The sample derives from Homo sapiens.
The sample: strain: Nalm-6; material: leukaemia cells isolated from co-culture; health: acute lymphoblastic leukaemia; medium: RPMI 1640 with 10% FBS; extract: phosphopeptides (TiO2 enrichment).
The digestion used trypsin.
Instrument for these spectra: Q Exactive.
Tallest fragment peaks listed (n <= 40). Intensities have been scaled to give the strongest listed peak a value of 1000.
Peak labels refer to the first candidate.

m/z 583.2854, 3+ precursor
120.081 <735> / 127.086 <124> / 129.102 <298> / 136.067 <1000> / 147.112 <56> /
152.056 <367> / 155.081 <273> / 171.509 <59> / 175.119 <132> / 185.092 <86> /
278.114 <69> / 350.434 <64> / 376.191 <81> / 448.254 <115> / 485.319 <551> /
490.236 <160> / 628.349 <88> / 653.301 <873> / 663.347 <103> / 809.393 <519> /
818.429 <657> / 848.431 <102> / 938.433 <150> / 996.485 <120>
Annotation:
ion	m/z
y1	175.119
y3	376.191
y4	490.236
y5	653.301
y7	809.393
y8	938.433
b2	155.081
b7	663.347
b10	996.485
a2	127.086
int. SP	185.092
int. YN	278.114
imm(F)	120.081
Leading candidate: GPPQSPVFEGVYNNSR (prob. 99%)
PTMs: none; Molecular formula: C77H114N22O25; Bond coverage: 9 of 15; Precursor neutral mass: 1746.834 Da